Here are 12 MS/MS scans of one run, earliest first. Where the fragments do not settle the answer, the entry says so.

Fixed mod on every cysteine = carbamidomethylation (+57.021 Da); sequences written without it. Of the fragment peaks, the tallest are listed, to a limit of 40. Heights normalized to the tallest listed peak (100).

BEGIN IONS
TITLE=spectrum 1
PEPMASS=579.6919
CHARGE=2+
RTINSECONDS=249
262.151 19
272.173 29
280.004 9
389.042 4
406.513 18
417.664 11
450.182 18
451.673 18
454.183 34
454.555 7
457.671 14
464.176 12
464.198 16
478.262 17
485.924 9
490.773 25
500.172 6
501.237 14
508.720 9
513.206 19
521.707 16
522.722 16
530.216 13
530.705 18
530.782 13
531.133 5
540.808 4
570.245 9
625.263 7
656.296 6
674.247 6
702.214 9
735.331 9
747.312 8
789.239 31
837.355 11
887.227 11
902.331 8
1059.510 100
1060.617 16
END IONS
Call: ASS(+79.97)PCHS(+79.97)PR
Confidence in the match: leaning, 80%
Close rivals: AS(+79.97)S(+79.97)PCHSPR (doubtful, 5%); something else (doubtful, 15%)
These differ only in where the modification sits.
Matched peaks, taking the likeliest candidate:
mz,ion
789.239,b7-98
272.173,y2
530.705,prec-98^2
451.673,y7-98^2
887.227,b7
735.331,y6-98
702.214,b6-18
902.331,y7-98

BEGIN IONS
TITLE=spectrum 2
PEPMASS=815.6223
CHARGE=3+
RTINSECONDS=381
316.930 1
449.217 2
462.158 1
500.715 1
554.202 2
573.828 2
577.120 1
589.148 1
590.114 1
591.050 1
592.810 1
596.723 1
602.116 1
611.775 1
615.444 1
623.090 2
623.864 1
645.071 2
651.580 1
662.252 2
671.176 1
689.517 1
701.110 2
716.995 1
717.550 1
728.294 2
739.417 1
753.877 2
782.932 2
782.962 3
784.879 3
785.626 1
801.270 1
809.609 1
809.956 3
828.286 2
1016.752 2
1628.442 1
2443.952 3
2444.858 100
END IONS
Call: DCKEEENKSSS(+79.97)EGGDAGNDT(+79.97)R
Confidence in the match: doubtful, 20%
Close rivals: DCKEEENKSS(+79.97)SEGGDAGNDT(+79.97)R (doubtful, 15%); DCKEEENKS(+79.97)SSEGGDAGNDT(+79.97)R (doubtful, 15%); something else (tentative, 50%)
These differ only in where the modification sits.
Matched peaks, taking the likeliest candidate:
mz,ion
2444.858,prec
782.962,prec-98^3
809.956,prec-17^3
828.286,y7
662.252,b5
809.609,prec-18^3

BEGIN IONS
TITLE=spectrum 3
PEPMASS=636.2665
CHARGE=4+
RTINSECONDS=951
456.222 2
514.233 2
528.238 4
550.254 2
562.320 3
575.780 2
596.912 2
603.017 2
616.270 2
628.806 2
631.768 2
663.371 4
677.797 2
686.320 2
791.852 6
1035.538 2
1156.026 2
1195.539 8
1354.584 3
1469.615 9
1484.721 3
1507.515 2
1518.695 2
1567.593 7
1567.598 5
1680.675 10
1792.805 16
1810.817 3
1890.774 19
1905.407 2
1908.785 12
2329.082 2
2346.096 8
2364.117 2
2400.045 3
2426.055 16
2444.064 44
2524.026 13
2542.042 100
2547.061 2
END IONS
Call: ERREEQT(+79.97)DTS(+79.97)DGESVTHHIR
Confidence in the match: tentative, 55%
Close rivals: ERREEQT(+79.97)DT(+79.97)SDGESVTHHIR (doubtful, 30%); something else (doubtful, 15%)
These differ only in where the modification sits.
Matched peaks, taking the likeliest candidate:
mz,ion
2542.042,prec
663.371,y5
562.320,y4
1035.538,y9
575.780,y10^2
1507.515,b11
631.768,prec-18^4
456.222,b7-98^2

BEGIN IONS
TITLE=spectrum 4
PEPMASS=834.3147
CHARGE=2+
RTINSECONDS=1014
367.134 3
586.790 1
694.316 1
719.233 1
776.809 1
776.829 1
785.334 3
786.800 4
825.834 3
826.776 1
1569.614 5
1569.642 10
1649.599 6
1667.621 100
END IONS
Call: HNDIVDS(+79.97)DSDAEDR
Confidence in the match: doubtful, 30%
Close rivals: HNDIVDSDS(+79.97)DAEDR (doubtful, 30%); something else (tentative, 40%)
These differ only in where the modification sits.
Matched peaks, taking the likeliest candidate:
mz,ion
1667.621,prec
785.334,prec-98^2
367.134,b3
694.316,b6

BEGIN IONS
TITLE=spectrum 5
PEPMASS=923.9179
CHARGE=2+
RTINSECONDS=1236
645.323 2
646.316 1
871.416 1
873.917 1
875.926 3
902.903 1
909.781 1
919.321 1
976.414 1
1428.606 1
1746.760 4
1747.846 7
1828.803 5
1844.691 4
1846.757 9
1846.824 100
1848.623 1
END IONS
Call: HLSTPSSVS(+79.97)PEPQDSAK
Confidence in the match: doubtful, 20%
Close rivals: HLSTPSS(+79.97)VSPEPQDSAK (doubtful, 10%); HLST(+79.97)PSSVSPEPQDSAK (doubtful, 10%); HLS(+79.97)TPSSVSPEPQDSAK (doubtful, 5%); something else (tentative, 55%)
These differ only in where the modification sits.
Matched peaks, taking the likeliest candidate:
mz,ion
1846.824,prec
645.323,y6
871.416,y8
976.414,b9

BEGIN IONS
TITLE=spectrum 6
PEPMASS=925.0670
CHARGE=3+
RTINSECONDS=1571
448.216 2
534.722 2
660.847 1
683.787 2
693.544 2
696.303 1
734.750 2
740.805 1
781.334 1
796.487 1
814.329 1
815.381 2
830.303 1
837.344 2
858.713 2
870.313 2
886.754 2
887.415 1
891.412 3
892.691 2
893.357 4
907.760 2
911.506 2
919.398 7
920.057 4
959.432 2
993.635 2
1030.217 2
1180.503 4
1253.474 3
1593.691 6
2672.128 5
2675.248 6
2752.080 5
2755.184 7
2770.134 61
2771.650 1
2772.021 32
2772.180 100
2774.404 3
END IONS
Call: QTSNRS(+79.97)EPSGEINIDSSGETVGSGER
Confidence in the match: doubtful, 20%
Close rivals: QTS(+79.97)NRSEPSGEINIDSSGETVGSGER (doubtful, 15%); QTSNRSEPS(+79.97)GEINIDSSGETVGSGER (doubtful, 10%); QT(+79.97)SNRSEPSGEINIDSSGETVGSGER (doubtful, 10%); something else (tentative, 45%)
These differ only in where the modification sits.
Matched peaks, taking the likeliest candidate:
mz,ion
919.398,prec-17^3
1593.691,b14
1180.503,y12
1253.474,b11
891.412,y9
683.787,b12^2
448.216,y4
740.805,b13^2

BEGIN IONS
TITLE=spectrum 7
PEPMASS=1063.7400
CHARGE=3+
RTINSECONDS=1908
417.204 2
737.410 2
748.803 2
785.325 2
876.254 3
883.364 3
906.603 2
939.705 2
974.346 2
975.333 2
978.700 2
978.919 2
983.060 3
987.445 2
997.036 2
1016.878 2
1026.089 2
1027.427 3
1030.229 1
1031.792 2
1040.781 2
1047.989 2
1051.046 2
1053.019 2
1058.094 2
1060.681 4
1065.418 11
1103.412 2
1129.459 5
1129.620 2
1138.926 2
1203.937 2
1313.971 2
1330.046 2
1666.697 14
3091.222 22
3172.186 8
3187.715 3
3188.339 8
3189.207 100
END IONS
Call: SIDTES(+79.97)QGSSHFS(+79.97)PPDDIGSAESNCNYK
Confidence in the match: doubtful, 20%
Close rivals: SIDTESQGSS(+79.97)HFS(+79.97)PPDDIGSAESNCNYK (doubtful, 10%); SIDTESQGS(+79.97)SHFS(+79.97)PPDDIGSAESNCNYK (doubtful, 10%); S(+79.97)IDTESQGSSHFS(+79.97)PPDDIGSAESNCNYK (doubtful, 5%); something else (tentative, 55%)
These differ only in where the modification sits.
Matched peaks, taking the likeliest candidate:
mz,ion
3189.207,prec
1666.697,y15
1129.459,y10
417.204,b4
997.036,y26^3
1313.971,y23-17^2
785.325,y6
974.346,b17^2

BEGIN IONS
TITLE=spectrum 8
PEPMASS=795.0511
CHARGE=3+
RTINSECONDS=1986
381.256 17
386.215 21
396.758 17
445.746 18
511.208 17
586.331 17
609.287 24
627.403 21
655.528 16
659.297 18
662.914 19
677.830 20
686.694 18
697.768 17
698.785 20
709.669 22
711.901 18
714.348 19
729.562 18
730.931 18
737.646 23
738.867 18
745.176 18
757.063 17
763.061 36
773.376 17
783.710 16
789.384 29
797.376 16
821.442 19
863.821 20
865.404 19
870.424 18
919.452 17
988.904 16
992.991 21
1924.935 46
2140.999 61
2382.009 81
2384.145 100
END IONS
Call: ELSESVQQQST(+79.97)PVPLIS(+79.97)PKR
Confidence in the match: tentative, 60%
Close rivals: ELSESVQQQS(+79.97)TPVPLIS(+79.97)PKR (doubtful, 25%)
These differ only in where the modification sits.
Matched peaks, taking the likeliest candidate:
mz,ion
2140.999,y18
1924.935,y16
677.830,y11^2
445.746,y7^2
396.758,y7-98^2
919.452,y15^2
773.376,b7
797.376,y13-17^2

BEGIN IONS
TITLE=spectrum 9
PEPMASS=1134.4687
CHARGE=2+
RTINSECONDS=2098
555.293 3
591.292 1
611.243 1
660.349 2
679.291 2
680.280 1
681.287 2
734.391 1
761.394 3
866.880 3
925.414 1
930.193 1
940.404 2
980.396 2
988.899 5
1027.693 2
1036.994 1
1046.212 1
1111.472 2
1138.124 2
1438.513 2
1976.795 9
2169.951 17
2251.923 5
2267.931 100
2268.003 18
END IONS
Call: YQPLAS(+79.97)TASDNDFVT(+79.97)PEPR
Confidence in the match: doubtful, 25%
Close rivals: YQPLASTAS(+79.97)DNDFVT(+79.97)PEPR (doubtful, 20%); YQPLAST(+79.97)ASDNDFVT(+79.97)PEPR (doubtful, 10%); something else (tentative, 45%)
These differ only in where the modification sits.
Matched peaks, taking the likeliest candidate:
mz,ion
2267.931,prec
1976.795,y17
988.899,y17^2
555.293,b5-18
980.396,y17-17^2
679.291,y5
925.414,y7

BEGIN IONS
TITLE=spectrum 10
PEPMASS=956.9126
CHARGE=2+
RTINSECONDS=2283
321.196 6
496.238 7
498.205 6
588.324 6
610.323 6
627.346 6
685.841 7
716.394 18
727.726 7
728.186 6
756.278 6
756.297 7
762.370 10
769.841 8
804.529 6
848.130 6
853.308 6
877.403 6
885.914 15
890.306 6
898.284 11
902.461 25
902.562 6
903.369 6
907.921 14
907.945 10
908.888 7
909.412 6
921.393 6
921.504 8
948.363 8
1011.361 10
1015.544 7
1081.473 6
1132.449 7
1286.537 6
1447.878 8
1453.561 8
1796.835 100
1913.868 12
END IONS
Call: (-17.03)-QY(+79.97)TSPEEIDAQLQAEK
Confidence in the match: tentative, 45%
Close rivals: (-17.03)-QYTS(+79.97)PEEIDAQLQAEK (tentative, 40%); something else (doubtful, 15%)
These differ only in where the modification sits.
Matched peaks, taking the likeliest candidate:
mz,ion
902.461,y8
716.394,y6
907.921,prec-98^2
898.284,b7
1011.361,b8
685.841,y12^2
1015.544,y9
588.324,y5

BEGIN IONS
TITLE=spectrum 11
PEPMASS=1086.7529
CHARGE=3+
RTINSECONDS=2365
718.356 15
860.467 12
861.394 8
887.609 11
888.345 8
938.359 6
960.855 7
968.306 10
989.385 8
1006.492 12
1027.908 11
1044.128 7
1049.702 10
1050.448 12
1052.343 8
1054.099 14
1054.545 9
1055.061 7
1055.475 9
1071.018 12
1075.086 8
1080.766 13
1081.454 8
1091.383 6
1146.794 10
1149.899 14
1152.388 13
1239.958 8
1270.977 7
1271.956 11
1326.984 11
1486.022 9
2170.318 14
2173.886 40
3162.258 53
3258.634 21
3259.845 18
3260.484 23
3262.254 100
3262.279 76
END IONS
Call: TEQDHY(+79.97)ETDYTTGGESCDELEEDWIR
Confidence in the match: doubtful, 20%
Close rivals: TEQDHYETDY(+79.97)TTGGESCDELEEDWIR (doubtful, 20%); TEQDHYETDYTTGGES(+79.97)CDELEEDWIR (doubtful, 10%); something else (tentative, 50%)
These differ only in where the modification sits.
Matched peaks, taking the likeliest candidate:
mz,ion
718.356,y5
1149.899,b19^2
1054.099,prec-98^3
1080.766,prec-18^3
1326.984,b22-17^2
1486.022,b24^2

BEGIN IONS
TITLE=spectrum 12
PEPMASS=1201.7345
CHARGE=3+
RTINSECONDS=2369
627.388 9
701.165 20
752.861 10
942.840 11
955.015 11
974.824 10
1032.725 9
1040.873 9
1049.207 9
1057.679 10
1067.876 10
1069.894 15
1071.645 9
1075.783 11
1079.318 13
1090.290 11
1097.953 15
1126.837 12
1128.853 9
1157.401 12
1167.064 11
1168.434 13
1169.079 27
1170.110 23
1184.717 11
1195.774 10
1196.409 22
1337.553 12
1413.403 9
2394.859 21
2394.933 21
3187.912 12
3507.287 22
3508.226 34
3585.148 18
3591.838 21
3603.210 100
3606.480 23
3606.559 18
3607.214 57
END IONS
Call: S(+79.97)DDTSDDDFMEEGGEEDGGSDGMGGDGS(+79.97)EFLQR
Confidence in the match: doubtful, 25%
Close rivals: SDDTS(+79.97)DDDFMEEGGEEDGGSDGMGGDGS(+79.97)EFLQR (doubtful, 15%); SDDT(+79.97)SDDDFMEEGGEEDGGSDGMGGDGS(+79.97)EFLQR (doubtful, 10%); something else (tentative, 50%)
These differ only in where the modification sits.
Matched peaks, taking the likeliest candidate:
mz,ion
3603.210,prec
1169.079,prec-98^3
2394.859,y23
701.165,b6
3187.912,b30

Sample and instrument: The sample was prepared from Homo sapiens. Experimental condition: strain: HEK293T; material: cell lysate; extract: TiO2 phosphopeptide enrichment; genotype: GFP only (control). Enzymatic digestion was performed using trypsin.